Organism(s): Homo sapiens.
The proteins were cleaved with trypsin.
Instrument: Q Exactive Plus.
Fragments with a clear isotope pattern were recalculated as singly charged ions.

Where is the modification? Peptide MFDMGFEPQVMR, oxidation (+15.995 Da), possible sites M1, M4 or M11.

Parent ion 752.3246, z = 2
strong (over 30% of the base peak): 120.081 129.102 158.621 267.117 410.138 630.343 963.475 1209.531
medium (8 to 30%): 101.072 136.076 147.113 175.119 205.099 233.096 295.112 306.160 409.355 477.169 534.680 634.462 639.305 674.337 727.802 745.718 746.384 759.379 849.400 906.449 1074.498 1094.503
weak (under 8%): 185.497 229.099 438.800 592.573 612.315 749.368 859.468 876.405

It is M1, and not M4, that fits b3 at 410.138, y9 at 1094.503 and y10 at 1209.531. On the basis of b3 at 410.138, y5 at 630.343 and y8 at 963.475, the site that fits is M1, not M11. The modification is on M1: M[+15.9949]FDMGFEPQVMR.

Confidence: 99%
Identified fragments: y1 = 175.119; y2 = 306.160; y5 = 630.343; y6 = 759.379; y7 = 906.449; y8 = 963.475; y9 = 1094.503; y10 = 1209.531; b2 = 295.112; b3 = 410.138; a2 = 267.117; immonium Q = 101.072; immonium F = 120.081